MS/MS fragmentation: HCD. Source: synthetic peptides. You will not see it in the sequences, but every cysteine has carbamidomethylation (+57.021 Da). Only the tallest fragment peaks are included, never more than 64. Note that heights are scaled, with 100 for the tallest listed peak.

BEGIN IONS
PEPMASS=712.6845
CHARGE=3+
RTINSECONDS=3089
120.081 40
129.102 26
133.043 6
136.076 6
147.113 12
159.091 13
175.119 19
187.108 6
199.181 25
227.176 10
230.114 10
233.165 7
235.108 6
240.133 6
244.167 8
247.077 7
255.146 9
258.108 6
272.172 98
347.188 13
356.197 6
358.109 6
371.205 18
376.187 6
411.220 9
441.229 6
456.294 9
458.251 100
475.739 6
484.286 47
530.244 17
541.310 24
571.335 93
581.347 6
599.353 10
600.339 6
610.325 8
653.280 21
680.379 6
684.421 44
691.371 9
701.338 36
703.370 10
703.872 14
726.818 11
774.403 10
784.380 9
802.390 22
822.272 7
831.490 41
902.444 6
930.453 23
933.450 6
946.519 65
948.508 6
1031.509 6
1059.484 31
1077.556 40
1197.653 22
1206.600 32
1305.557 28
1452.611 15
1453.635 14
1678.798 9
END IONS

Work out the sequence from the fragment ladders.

A precursor at m/z 712.6845 with charge 3+ means a neutral mass of 2135.032 Da.

y-ion ladder, read starting at the C-terminus, from H2O plus a proton (19.018):
y1 175.119: +156.101 = R
y2 272.172: +97.053 = P
y3 458.251: +186.079 = W
y4 571.335: +113.084 = L/I
y5 684.421: +113.086 = L/I
y6 831.490: +147.069 = F
y7 946.519: +115.029 = D
y8 1077.556: +131.037 = M
y9 1206.600: +129.044 = E
MH+ minus the last y ion: 929.44 = an unread stretch

b-ion ladder, read starting at the N-terminus, from a single proton (1.007):
b ion 371.205: +370.198 = an unread stretch
b ion 484.286: +113.081 = L/I
b ion 541.310: +57.024 = G
b ion 701.338: +160.028 = C(+57.02)
b ion 802.390: +101.052 = T
b ion 930.453: +128.063 = Q
b ion 1059.484: +129.031 = E
b ion 1305.557: +246.073 = possibly D + M (order not shown)
b ion 1452.611: +147.054 = F
b ion 1678.798: +226.187 = perhaps L/I + L/I
MH+ less water exceeds the last b ion by 439.23, corresponding to an unread stretch

These steps get as far as <gap 370.198>LGCTQEMDFLLWPR, leaving the gaps open. Each L may be isoleucine.

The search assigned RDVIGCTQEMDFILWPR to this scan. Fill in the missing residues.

Gap 370.198 -> RDV (370.196)
Its calculated mass is 2135.029 Da, and the precursor gives 2135.032.

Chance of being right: 99%
Fragment matches:
- imm(F), 120.081
- imm(C(cam)), 133.043
- imm(W), 159.091
- y1, 175.119
- internal IL-CO, 199.181
- internal IL, 227.176
- internal TQ, 230.114
- internal MD, 247.077
- y2-NH3, 255.146
- internal QE, 258.108
- y2, 272.172
- b3, 371.205
- internal DFI, 376.187
- y3-NH3, 441.229
- a4, 456.294
- y3, 458.251
- b4, 484.286
- b9(2+), 530.244
- b5, 541.310
- y4, 571.335
- b11(2+), 653.280
- y5, 684.421
- b6, 701.338
- b12(2+), 726.818
- b7-H2O, 784.380
- b7, 802.390
- y6, 831.490
- b8, 930.453
- y7, 946.519
- b9, 1059.484
- y8, 1077.556
- y9, 1206.600
- b11, 1305.557
- b12, 1452.611
- b14, 1678.798